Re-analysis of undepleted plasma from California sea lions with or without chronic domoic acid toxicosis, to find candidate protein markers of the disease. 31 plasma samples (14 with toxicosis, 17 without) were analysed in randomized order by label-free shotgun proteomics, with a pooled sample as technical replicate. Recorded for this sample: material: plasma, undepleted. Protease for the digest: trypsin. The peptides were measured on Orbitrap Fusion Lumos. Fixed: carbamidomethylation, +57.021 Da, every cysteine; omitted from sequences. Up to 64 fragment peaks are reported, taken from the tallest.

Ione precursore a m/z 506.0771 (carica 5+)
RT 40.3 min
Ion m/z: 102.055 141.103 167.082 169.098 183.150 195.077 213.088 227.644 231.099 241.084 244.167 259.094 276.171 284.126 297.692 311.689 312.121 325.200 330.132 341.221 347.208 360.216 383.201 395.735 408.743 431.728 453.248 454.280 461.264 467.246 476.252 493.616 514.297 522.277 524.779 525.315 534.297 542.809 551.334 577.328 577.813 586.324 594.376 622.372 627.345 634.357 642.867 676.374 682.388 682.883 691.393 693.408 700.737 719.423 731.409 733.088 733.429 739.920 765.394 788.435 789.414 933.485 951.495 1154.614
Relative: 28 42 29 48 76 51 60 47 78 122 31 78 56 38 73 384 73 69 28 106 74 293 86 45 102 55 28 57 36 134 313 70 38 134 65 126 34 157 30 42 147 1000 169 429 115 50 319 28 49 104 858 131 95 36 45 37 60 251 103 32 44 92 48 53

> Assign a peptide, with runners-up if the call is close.
EEAPSLRPAPPPISGGGYRPRPPK, probability 0.99

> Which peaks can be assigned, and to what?
244.167 y(2)
341.221 y(3)
594.376 y(5)
297.692 y(5) 2+
514.297 y(9) 2+
542.809 y(10) 2+
586.324 y(11) 2+
642.867 y(12) 2+
691.393 y(13) 2+
461.264 y(13) 3+
739.920 y(14) 2+
493.616 y(14) 3+
700.737 y(20) 3+
733.088 y(21) 3+
259.094 b(2)
330.132 b(3)
951.495 b(9)
476.252 b(9) 2+
524.779 b(10) 2+
534.297 y(10)-NH3 2+
1154.614 y(11)-NH3
577.813 y(11)-NH3 2+
634.357 y(12)-NH3 2+
682.388 y(13)-H2O 2+
682.883 y(13)-NH3 2+
731.409 y(14)-NH3 2+
241.084 b(2)-H2O
312.121 b(3)-H2O
765.394 b(7)-H2O
383.201 b(7)-H2O 2+
431.728 b(8)-H2O 2+
933.485 b(9)-H2O
467.246 b(9)-H2O 2+
102.055 a(1)
231.099 a(2)
141.103 int(AP-CO)
169.098 int(AP)
325.200 int(RPA)
454.280 int(PSLR)
551.334 int(PSLRP)
622.372 int(PSLRPA)
733.429 y(21) 3+ 13C

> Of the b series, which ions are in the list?
b2, b3, b9 and b10.